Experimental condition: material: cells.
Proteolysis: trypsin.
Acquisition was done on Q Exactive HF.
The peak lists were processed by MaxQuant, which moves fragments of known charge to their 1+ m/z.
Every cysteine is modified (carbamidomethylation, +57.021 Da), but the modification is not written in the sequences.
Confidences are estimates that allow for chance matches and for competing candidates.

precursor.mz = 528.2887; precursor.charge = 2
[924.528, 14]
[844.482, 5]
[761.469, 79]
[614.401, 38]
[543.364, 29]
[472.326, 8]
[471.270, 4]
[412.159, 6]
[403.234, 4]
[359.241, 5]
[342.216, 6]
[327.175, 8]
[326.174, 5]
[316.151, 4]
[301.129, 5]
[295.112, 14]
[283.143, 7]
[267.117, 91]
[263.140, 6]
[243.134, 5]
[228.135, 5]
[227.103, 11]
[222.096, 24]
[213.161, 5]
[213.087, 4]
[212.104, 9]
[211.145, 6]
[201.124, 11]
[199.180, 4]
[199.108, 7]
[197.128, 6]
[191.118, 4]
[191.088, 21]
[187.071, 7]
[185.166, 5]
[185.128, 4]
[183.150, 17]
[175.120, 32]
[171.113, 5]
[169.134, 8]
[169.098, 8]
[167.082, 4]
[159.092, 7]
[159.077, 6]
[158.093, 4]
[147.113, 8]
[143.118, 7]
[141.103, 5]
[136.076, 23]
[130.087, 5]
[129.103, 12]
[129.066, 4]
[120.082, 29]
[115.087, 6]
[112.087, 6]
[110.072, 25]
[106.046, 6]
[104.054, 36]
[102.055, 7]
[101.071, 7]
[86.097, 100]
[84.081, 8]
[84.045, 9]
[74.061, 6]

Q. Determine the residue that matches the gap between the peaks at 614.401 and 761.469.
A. Gap: 147.068 | Match: phenylalanine (F) | Residue mass: 147.068

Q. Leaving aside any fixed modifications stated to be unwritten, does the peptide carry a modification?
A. No modification to report.

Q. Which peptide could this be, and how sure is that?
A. MYFAALLAR 99%

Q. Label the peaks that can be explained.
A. imm(L/I) 86.097 | imm(M) 104.054 | imm(R-NH3) 112.087 | imm(F) 120.082 | imm(Y) 136.076 | y1-NH3 158.093 | y1 175.120 | internal AL 185.128 | a2 267.117 | b2 295.112 | y3-NH3 342.216 | y3 359.241 | internal FAAL 403.234 | y4 472.326 | y5 543.364 | y6 614.401 | y7 761.469 | y8 924.528

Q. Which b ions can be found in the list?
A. b2.

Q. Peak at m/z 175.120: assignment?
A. The signal at m/z 175.120 is annotated y1: the last residue (R), charge 1+.

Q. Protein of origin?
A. tRNA adenosine deaminase-associated protein (SRIMR7_18405, A0ABY3Z6Q4), residues 1 to 9.

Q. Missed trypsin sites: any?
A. No site was missed.